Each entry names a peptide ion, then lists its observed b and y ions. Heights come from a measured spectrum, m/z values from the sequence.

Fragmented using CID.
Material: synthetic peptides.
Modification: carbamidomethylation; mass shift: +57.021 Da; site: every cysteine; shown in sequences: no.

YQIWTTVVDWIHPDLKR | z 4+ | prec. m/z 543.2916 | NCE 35
peak 175.119 / 5 y1
peak 177.780 / 1 y4+++
peak 208.653 / 3 y3++
peak 210.131 / 1 y5+++
peak 266.166 / 1 y4++
peak 292.129 / 7 b2
peak 293.512 / 1 y7+++
peak 303.214 / 1 y2
peak 355.538 / 2 y8+++
peak 383.222 / 3 y6++
peak 393.880 / 4 y9+++
peak 405.213 / 3 b3
peak 416.298 / 2 y3
peak 426.903 / 40 y10+++
peak 439.764 / 6 y7++
peak 459.926 / 24 y11+++
peak 493.609 / 17 y12+++
peak 527.291 / 2 y13+++
peak 531.325 / 6 y4
peak 532.804 / 21 y8++
peak 589.318 / 5 y14+++
peak 590.317 / 43 y9++
peak 591.293 / 36 b4
peak 627.012 / 14 y15+++
peak 628.378 / 5 y5
peak 639.851 / 100 y10++
peak 669.699 / 2 y16+++
peak 689.385 / 29 y11++
peak 692.340 / 8 b5
peak 739.909 / 5 y12++
peak 765.437 / 5 y6
peak 790.433 / 3 y13++
peak 793.388 / 11 b6
peak 820.417 / 1 b13++
peak 878.521 / 4 y7
peak 883.473 / 1 y14++
peak 892.456 / 16 b7
peak 991.525 / 1 b8
peak 998.520 / 1 b16++
peak 1106.552 / 1 b9
peak 1179.627 / 1 y9
peak 1292.631 / 1 b10
peak 1405.715 / 1 b11

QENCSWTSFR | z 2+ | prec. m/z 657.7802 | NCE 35
peak 258.108 / 7 b2
peak 322.187 / 18 y2
peak 348.677 / 1 y5++
peak 372.151 / 17 b3
peak 392.193 / 1 y6++
peak 409.219 / 55 y3
peak 472.208 / 3 y7++
peak 510.267 / 100 y4
peak 529.230 / 14 y8++
peak 532.182 / 4 b4
peak 593.751 / 1 y9++
peak 619.214 / 2 b5
peak 696.346 / 38 y5
peak 783.378 / 42 y6
peak 805.293 / 5 b6
peak 906.341 / 3 b7
peak 943.409 / 14 y7
peak 993.373 / 2 b8
peak 1057.452 / 26 y8
peak 1140.442 / 2 b9
peak 1186.495 / 1 y9

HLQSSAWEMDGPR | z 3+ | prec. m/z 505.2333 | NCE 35
peak 175.119 / 1 y1
peak 190.108 / 1 b3++
peak 222.614 / 1 y4++
peak 251.150 / 2 b2
peak 272.172 / 11 y2
peak 277.140 / 1 b5++
peak 288.134 / 15 y5++
peak 312.659 / 4 b6++
peak 329.193 / 39 y3
peak 352.655 / 12 y6++
peak 379.209 / 4 b3
peak 405.698 / 40 b7++
peak 444.220 / 52 y4
peak 445.695 / 47 y7++
peak 466.241 / 2 b4
peak 470.220 / 100 b8++
peak 481.213 / 9 y8++
peak 524.729 / 1 y9++
peak 535.740 / 45 b9++
peak 553.273 / 8 b5
peak 568.245 / 2 y10++
peak 575.261 / 71 y5
peak 593.253 / 32 b10++
peak 621.764 / 15 b11++
peak 624.310 / 56 b6
peak 632.275 / 5 y11++
peak 688.817 / 2 y12++
peak 704.303 / 36 y6
peak 810.389 / 24 b7
peak 890.383 / 8 y7
peak 939.432 / 25 b8
peak 961.420 / 1 y8
peak 1048.452 / 1 y9
peak 1070.472 / 1 b9
peak 1242.521 / 1 b11

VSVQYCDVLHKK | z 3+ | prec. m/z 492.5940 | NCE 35
peak 147.113 / 1 y1
peak 187.108 / 38 b2
peak 206.637 / 1 y3++
peak 263.179 / 1 y4++
peak 275.208 / 2 y2
peak 286.176 / 2 b3
peak 312.713 / 14 y5++
peak 370.227 / 3 y6++
peak 412.267 / 4 y3
peak 414.235 / 8 b4
peak 450.242 / 11 y7++
peak 525.351 / 5 y4
peak 531.774 / 85 y8++
peak 577.298 / 2 b5
peak 595.803 / 100 y9++
peak 601.287 / 2 b10++
peak 624.419 / 6 y5
peak 665.335 / 8 b11++
peak 737.329 / 1 b6
peak 739.446 / 2 y6
peak 852.356 / 6 b7
peak 899.477 / 1 y7
peak 951.424 / 1 b8
peak 1062.540 / 2 y8
peak 1064.508 / 1 b9
peak 1190.599 / 1 y9
peak 1201.567 / 1 b10

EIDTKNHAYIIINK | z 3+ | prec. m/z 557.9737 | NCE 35
peak 187.624 / 1 y3++
peak 243.134 / 5 b2
peak 244.166 / 3 y4++
peak 261.156 / 7 y2
peak 294.155 / 1 b5++
peak 300.708 / 1 y5++
peak 351.177 / 1 b6++
peak 358.161 / 2 b3
peak 374.240 / 10 y3
peak 382.239 / 2 y6++
peak 417.758 / 4 y7++
peak 419.706 / 9 b7++
peak 455.225 / 19 b8++
peak 459.209 / 2 b4
peak 486.287 / 6 y8++
peak 487.324 / 26 y4
peak 536.757 / 7 b9++
peak 543.309 / 13 y9++
peak 587.304 / 1 b5
peak 593.299 / 4 b10++
peak 600.408 / 42 y5
peak 607.356 / 5 y10++
peak 649.841 / 6 b11++
peak 657.880 / 18 y11++
peak 701.346 / 1 b6
peak 715.394 / 90 y12++
peak 763.404 / 100 b13++
peak 763.471 / 100 y6
peak 834.508 / 24 y7
peak 838.405 / 2 b7
peak 909.442 / 1 b8
peak 971.567 / 1 y8
peak 1072.506 / 1 b9
peak 1085.610 / 1 y9
peak 1185.590 / 1 b10
peak 1298.674 / 1 b11

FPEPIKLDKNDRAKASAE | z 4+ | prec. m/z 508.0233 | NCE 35
peak 148.060 / 1 y1
peak 219.098 / 1 y2
peak 245.128 / 2 b2
peak 283.147 / 1 y8+++
peak 288.653 / 1 y6++
peak 306.130 / 1 y3
peak 363.860 / 1 y10+++
peak 366.704 / 2 y7++
peak 374.171 / 2 b3
peak 377.167 / 1 y4
peak 394.889 / 1 b10+++
peak 402.202 / 1 y11+++
peak 413.247 / 1 b7++
peak 424.217 / 1 y8++
peak 433.231 / 1 b11+++
peak 439.897 / 5 y12+++
peak 470.761 / 1 b8++
peak 471.224 / 62 b4
peak 481.239 / 1 y9++
peak 482.595 / 1 y13+++
peak 485.265 / 1 b12+++
peak 520.290 / 1 y14+++
peak 534.808 / 1 b9++
peak 545.286 / 7 y10++
peak 551.642 / 1 b14+++
peak 552.641 / 38 y15+++
peak 575.321 / 1 b15+++
peak 576.299 / 1 y6
peak 584.308 / 2 b5
peak 595.655 / 21 y16+++
peak 602.799 / 3 y11++
peak 628.006 / 100 y17+++
peak 628.011 / 100 b17+++
peak 659.341 / 5 y12++
peak 712.403 / 1 b6
peak 723.389 / 3 y13++
peak 727.394 / 1 b12++
peak 732.400 / 1 y7
peak 779.931 / 1 y14++
peak 825.487 / 1 b7
peak 828.457 / 5 y15++
peak 847.427 / 1 y8
peak 862.478 / 1 b15++
peak 892.979 / 1 y16++
peak 940.514 / 1 b8
peak 941.505 / 1 y17++
peak 941.513 / 1 b17++
peak 961.470 / 1 y9
peak 1089.565 / 1 y10

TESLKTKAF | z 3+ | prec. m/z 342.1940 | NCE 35
peak 166.086 / 6 y1
peak 183.113 / 1 y3++
peak 231.098 / 12 b2
peak 233.637 / 3 y4++
peak 237.123 / 4 y2
peak 280.158 / 3 b5++
peak 297.684 / 4 y5++
peak 318.130 / 2 b3
peak 330.682 / 60 b6++
peak 354.226 / 2 y6++
peak 365.218 / 2 y3
peak 394.729 / 1 b7++
peak 397.742 / 100 y7++
peak 430.248 / 12 b8++
peak 431.214 / 4 b4
peak 462.263 / 48 y8++
peak 466.266 / 10 y4
peak 559.309 / 1 b5
peak 594.361 / 2 y5
peak 660.356 / 1 b6
peak 707.445 / 1 y6